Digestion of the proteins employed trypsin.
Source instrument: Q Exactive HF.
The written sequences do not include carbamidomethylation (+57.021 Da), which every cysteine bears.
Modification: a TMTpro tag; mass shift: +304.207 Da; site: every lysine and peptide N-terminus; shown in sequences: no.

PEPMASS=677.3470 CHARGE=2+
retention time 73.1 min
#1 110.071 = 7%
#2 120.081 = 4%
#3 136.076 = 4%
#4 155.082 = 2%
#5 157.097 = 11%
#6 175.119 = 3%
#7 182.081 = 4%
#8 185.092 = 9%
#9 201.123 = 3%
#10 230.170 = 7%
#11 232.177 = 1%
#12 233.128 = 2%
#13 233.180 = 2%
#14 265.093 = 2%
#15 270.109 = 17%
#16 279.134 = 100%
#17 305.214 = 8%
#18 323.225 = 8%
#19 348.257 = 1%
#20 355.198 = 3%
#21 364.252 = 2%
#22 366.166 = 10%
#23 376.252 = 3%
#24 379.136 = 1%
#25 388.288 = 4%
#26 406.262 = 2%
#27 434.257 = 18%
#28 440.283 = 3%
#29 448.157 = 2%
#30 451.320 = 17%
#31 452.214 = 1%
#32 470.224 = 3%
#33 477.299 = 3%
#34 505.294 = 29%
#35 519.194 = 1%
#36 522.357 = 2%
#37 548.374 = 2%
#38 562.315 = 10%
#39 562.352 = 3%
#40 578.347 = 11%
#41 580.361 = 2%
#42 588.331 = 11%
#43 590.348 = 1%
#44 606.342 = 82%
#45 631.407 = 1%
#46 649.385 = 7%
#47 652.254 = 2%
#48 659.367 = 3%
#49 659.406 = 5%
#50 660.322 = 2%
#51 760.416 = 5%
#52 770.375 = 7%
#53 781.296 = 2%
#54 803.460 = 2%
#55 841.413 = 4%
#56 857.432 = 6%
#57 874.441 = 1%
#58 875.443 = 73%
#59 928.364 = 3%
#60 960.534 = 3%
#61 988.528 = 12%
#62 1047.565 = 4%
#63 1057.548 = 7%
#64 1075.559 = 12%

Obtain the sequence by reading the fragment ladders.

Precursor m/z 677.3470, charge 2+, neutral mass 1352.679 Da.

y series from the C-terminal end, starting value H2O + H+ (19.018):
y1 182.081: +163.063 = Y
y2 279.134: +97.053 = P
y3 366.166: +87.032 = S
What is left from the last y ion to MH+: 987.52 = a gap, left open

b ions, from the N-terminus, starting at a proton (1.007):
b1 434.257: +433.250 = E with the terminal +304.21
b2 505.294: +71.037 = A
b3 606.342: +101.048 = T
b5 760.416: +154.074 = a gap, perhaps G + P
b6 875.443: +115.027 = D
b7 988.528: +113.085 = L/I
b8 1075.559: +87.031 = S
The whole peptide (MH+ - H2O) lies 260.12 above the last b ion, matching a gap, perhaps L/I + M(+15.99), or P + Y

From these steps alone: EAT<gap 154.074>DLSPY. L = Leu or Ile.

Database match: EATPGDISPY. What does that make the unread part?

- PG: calculated 154.074, observed 154.074
Its calculated mass is 1352.678 Da, and the precursor gives 1352.679.

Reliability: 99%
Annotation: 136.08: Y immonium, 155.08: internal PG, 157.10: internal SP-CO, 182.08: y1, 185.09: internal SP, 201.12: internal IS, 270.11: internal PGD, 279.13: y2, 305.21: cleaved tag, 366.17: y3, 406.26: a1, 434.26: b1, 470.22: internal PGDIS, 477.30: a2, 505.29: b2, 578.35: a3, 588.33: b3-H2O, 606.34: b3, 760.42: b5, 857.43: b6-H2O, 875.44: b6, 960.53: a7, 988.53: b7, 1047.57: a8, 1057.55: b8-H2O, 1075.56: b8